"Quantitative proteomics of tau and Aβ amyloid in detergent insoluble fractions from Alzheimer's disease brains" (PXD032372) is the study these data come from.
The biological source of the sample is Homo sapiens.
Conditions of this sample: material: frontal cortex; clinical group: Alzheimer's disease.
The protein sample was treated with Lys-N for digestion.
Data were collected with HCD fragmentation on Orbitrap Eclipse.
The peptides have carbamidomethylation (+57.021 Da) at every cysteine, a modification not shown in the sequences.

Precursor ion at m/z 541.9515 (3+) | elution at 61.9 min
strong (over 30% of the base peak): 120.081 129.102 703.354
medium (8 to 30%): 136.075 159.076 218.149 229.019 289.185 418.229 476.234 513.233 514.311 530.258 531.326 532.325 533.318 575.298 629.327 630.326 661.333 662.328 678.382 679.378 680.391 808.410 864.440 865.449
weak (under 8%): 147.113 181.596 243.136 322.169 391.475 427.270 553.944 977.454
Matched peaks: y1 +K (147.11), y2 +A (218.15), y4 +EE (476.23), y5 +V (575.30), y7 +GA (703.35), b4 (427.27), b6 +SM[+15.9949] (661.33), b7 +F (808.41), y1-H2O (129.10), b2-H2O++ (120.08), b6-H2O++ (322.17), b12-H2O++ (630.33)
Suggested sequence: KQAVSM[+15.9949]FLGAVEEAK, 0.99
PTMs: oxidation on M6 | Error: -0.7 ppm | Backbone bonds with an ion: 8 of 14 | Species: Homo sapiens | Residues the ladder does not order: K1-V4, S5-M6, G9-A10